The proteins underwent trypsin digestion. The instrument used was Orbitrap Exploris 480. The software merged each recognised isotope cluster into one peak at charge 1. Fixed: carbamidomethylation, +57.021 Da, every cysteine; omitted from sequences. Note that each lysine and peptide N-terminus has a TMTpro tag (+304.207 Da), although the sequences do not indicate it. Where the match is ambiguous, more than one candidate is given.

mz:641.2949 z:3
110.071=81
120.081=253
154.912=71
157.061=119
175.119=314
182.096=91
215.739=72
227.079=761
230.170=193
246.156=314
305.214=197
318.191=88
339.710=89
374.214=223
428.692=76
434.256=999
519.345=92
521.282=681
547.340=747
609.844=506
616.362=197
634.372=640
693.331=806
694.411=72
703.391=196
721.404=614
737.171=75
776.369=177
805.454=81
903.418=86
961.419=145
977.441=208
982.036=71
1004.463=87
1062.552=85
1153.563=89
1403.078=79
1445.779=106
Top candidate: EISSCSNM[Oxidation]GDFQAR
P(correct): 0.99
PTMs: oxidation on M8; Calculated monoisotopic mass: 1920.8631 Da; Error: -0.1 ppm; Matched intensity: 68%; Bond coverage: 9 of 13; Observed mass: 1920.863 Da
Annotation:
175.119 y(1)+
246.156 y(2)+
374.214 y(3)+
521.282 y(4)+
693.331 y(6)+
434.256 b(1)+
547.340 b(2)+
634.372 b(3)+
721.404 b(4)+
776.369 y(7)-CH4SO+
977.441 y(9)-CH4SO+
616.362 b(3)-H2O+
703.391 b(4)-H2O+
519.345 a(2)+
120.081 imm. F
305.214 cleaved tag